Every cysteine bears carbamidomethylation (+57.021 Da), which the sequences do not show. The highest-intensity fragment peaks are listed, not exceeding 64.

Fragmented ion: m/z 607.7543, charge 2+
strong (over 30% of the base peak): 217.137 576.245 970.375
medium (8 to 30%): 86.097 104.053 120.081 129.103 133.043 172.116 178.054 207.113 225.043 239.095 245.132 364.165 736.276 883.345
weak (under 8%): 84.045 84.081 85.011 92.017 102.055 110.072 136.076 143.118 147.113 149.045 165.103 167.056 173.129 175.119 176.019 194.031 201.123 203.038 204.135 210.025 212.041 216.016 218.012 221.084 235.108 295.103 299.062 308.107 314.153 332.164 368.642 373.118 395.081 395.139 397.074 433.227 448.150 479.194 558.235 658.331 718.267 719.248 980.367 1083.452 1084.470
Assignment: MISFCPDCGK 0.99
Molecular formula: C50H79N13O16S3; Calculated monoisotopic mass: 1213.4930 Da; Precursor mass error: +0.9 ppm; Intensity explained: 75%; Cleavages seen: 9 of 9; Protein match: Serine/threonine-protein kinase VRK3 (VRK3, Q8IV63); Species: Homo sapiens; Measured neutral mass: 1213.494 Da; Order taken from the database: none
Marked peaks: 147.113 y1, 204.135 y2, 364.165 y3, 479.194 y4, 576.245 y5, 736.276 y6, 368.642 y6^2+, 883.345 y7, 970.375 y8, 1083.452 y9, 245.132 b2, 332.164 b3, 129.103 y1-18, 558.235 y5-18, 718.267 y6-18, 719.248 y6-17, 314.153 b3-18, 217.137 a2, 173.129 internal-IS-28, 201.123 internal-IS, 207.113 internal-SF-28, 235.108 internal-SF, 308.107 internal-FC, 373.118 internal-CPD, 395.139 internal-SFC, 84.081 immonium K-17, 86.097 immonium L/I, 104.053 immonium M, 120.081 immonium F, 133.043 immonium C(cam), 1084.470 y9 M+1

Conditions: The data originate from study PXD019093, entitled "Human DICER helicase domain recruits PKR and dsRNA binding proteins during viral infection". Sample organism: Homo sapiens. Experimental condition: material: cell lysate; treatment: mock infection; extract: anti-MYC control immunoprecipitation. For these measurements the instrument was Q Exactive.